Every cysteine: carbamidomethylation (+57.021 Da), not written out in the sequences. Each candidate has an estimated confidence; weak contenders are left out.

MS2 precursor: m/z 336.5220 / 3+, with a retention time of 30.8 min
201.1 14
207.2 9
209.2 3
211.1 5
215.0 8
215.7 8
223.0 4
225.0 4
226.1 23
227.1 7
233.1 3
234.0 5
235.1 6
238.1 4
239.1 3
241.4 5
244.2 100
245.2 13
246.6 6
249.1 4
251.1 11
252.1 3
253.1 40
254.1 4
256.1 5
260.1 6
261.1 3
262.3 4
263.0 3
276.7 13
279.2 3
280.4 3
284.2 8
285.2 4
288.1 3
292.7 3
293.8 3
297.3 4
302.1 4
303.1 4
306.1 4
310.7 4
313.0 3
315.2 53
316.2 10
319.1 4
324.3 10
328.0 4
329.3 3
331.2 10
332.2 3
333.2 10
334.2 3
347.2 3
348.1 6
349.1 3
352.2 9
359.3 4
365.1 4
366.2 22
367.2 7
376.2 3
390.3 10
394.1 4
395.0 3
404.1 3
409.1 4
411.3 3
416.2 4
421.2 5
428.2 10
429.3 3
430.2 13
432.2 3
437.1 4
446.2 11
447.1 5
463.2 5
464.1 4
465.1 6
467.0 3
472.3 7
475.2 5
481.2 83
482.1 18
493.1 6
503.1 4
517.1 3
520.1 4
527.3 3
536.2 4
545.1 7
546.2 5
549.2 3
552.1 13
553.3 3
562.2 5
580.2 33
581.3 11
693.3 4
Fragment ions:
mz,ion
244.2,y2
315.2,y3
428.2,y4
527.3,y5
390.3,y7++
366.2,b3
481.2,b4
580.2,b5
693.3,b6
226.1,y2-H2O
201.1,a2
367.2,b3 isotope
429.3,y4 isotope
482.1,b4 isotope
581.3,b5 isotope
Best match: DLHDVLAPK
ID confidence: 0.99
Modified residues: none | Theoretical neutral mass: 1006.5447 Da | Explained intensity: 46% | Precursor neutral mass: 1006.544 Da | Order taken from the database: D1-L2, P8-K9

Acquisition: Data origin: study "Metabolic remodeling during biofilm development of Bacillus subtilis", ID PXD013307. In terms of species, the sample is from Bacillus subtilis subsp. subtilis NCIB 3610 = ATCC 6051 = DSM 10. Sample details: strain: NCIB 3610; material: pellicle biofilm cells; time: 28 h. Proteins were digested with trypsin. Dissociation method: HCD. Fragment tolerance: 0.5 m/z.